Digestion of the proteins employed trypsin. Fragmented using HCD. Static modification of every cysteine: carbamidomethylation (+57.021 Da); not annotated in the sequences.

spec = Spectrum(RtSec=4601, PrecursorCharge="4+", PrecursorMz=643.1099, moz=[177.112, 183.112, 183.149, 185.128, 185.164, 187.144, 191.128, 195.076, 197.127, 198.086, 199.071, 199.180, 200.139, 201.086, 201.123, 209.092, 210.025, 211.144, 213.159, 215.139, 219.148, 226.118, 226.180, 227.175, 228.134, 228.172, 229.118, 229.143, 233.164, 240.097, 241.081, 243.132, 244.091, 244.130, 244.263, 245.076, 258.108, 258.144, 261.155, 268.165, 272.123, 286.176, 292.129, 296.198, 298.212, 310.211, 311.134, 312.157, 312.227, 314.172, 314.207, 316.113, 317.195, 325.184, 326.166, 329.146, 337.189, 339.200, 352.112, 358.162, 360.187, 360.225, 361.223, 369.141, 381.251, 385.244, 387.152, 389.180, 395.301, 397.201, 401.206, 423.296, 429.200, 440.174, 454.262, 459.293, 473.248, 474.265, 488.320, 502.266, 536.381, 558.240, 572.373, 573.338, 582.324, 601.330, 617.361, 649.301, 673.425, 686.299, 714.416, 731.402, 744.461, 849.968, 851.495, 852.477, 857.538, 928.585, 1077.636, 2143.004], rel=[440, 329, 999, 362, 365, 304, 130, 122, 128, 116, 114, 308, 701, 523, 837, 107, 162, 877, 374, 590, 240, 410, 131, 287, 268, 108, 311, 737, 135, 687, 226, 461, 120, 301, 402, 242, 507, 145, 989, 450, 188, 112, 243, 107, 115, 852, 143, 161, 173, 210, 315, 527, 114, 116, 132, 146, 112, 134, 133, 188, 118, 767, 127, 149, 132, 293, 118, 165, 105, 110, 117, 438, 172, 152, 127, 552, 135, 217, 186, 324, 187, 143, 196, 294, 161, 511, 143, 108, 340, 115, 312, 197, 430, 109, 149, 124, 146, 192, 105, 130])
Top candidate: SGFPIVIIAEDIEQEALATLVVNK
P(correct): 99%
Chemical formula: C117H193N27O37 | Calculated monoisotopic mass: 2568.4051 Da | Error: +2.1 ppm | Share of listed intensity explained: 21% | Bond coverage: 13 of 23 | Residues the ladder does not order: S1-F3, I8-E15, N23-K24
Fragment ions: 244.13 y2-17 | 261.16 y2 | 292.13 b3 | 360.23 y3 | 389.18 b4 | 459.29 y4 | 502.27 b5 | 572.37 y5 | 573.34 a6 | 601.33 b6 | 673.43 y6 | 714.42 b7 | 744.46 y7 | 857.54 y8 | 928.59 y9